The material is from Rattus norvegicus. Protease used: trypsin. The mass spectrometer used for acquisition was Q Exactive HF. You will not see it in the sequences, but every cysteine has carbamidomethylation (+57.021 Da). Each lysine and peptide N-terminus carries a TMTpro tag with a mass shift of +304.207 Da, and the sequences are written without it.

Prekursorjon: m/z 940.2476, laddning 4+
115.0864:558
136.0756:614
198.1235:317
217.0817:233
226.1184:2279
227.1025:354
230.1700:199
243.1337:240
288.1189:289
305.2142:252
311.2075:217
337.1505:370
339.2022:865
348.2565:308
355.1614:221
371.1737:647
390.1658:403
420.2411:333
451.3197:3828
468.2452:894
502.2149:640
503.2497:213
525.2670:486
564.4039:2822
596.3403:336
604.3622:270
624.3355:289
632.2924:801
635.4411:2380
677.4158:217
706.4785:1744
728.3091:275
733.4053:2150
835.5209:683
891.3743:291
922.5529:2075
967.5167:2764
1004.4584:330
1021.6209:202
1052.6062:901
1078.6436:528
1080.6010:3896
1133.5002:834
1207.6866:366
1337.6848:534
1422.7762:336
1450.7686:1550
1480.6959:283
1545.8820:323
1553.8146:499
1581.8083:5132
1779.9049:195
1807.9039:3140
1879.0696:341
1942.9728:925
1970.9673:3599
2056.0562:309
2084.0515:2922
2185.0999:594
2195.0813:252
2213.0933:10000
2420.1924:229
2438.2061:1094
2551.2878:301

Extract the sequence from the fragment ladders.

The precursor at m/z 940.2476, charge 4+, has a neutral mass of 3756.961 Da.

y ions: C-terminus first, starting mass water plus a proton (19.018):
y1 451.3197: +432.3019 = K(+304.21)
y2 564.4039: +113.0842 = L/I
y3 635.4411: +71.0372 = A
y4 706.4785: +71.0374 = A
y5 835.5209: +129.0424 = E
y6 922.5529: +87.0320 = S
y7 1021.6209: +99.0680 = V
y8 1078.6436: +57.0227 = G
y9 1207.6866: +129.0430 = E
y(n) 1545.8820: +338.1954 = residues left unassigned
MH+ minus the last y ion: 2212.09 = residues left unassigned

In the b series, reading runs from the N-terminus and begins at a proton (1.007):
b1 420.2411: +419.2338 = D with the terminal +304.21
b3 604.3622: +184.1211 = a gap that may be A + L/I (this step gives no order)
b4 733.4053: +129.0431 = E
b6 967.5167: +234.1114 = a gap that may be A + Y, or F + S, or H + P (this step gives no order)
b7 1080.6010: +113.0843 = L/I
b9 1337.6848: +257.0838 = a gap that may be C(+57.02) + P, or E + Q (this step gives no order)
b10 1450.7686: +113.0838 = L/I
b11 1581.8083: +131.0397 = M
b13 1807.9039: +226.0956 = a gap that may be E + P (this step gives no order)
b14 1970.9673: +163.0634 = Y
b15 2084.0515: +113.0842 = L/I
b16 2213.0933: +129.0418 = E
b18 2438.2061: +225.1128 = a gap that may be P + Q (this step gives no order)
b19 2551.2878: +113.0817 = L/I

Result: D[184.1211]E[234.1114]L[257.0838]LM[226.0956]YLE[225.1128]LEGVSEAALK, incomplete where a mass is shown. Leu and Ile weigh the same, so both are written L.

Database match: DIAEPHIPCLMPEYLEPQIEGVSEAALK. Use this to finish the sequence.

184.1211 Da is IA, whose residues add up to 184.121.
234.1114 Da is PH, whose residues add up to 234.112.
257.0838 Da is PC(cam), whose residues add up to 257.083.
226.0956 Da is PE, whose residues add up to 226.095.
225.1128 Da is PQ, whose residues add up to 225.111.
Peptide mass: 3756.960 Da (calculated).

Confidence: 0.99
Peak assignments: imm(Y) (136.08) | internal PQ-28 (198.12) | internal SE (217.08) | internal PQ (226.12) | internal EP (227.10) | internal LE (243.13) | internal SEA (288.12) | intact tag (305.21) | internal EPQ-18 (337.15) | internal PQI (339.20) | internal EPQ (355.16) | internal IPC (371.17) | internal PEY (390.17) | b1 (420.24) | y1 (451.32) | internal LEPQ (468.25) | internal PCLM (502.21) | internal PEYL (503.25) | internal PQIEG (525.27) | y2 (564.40) | b3 (604.36) | internal PQIEGV (624.34) | internal PEYLE (632.29) | y3 (635.44) | y4 (706.48) | internal PCLMPE (728.31) | b4 (733.41) | y5 (835.52) | y6 (922.55) | b6 (967.52) | y7 (1021.62) | a7 (1052.61) | y8 (1078.64) | b7 (1080.60) | y9 (1207.69) | b9 (1337.68) | a10 (1422.78) | b10 (1450.77) | y12 (1545.88) | a11 (1553.81) | b11 (1581.81) | a13 (1779.90) | b13 (1807.90) | a14 (1942.97) | b14 (1970.97) | a15 (2056.06) | b15 (2084.05) | a16 (2185.10) | b16-18 (2195.08) | b16 (2213.09) | b18-18 (2420.19) | b18 (2438.21) | b19 (2551.29)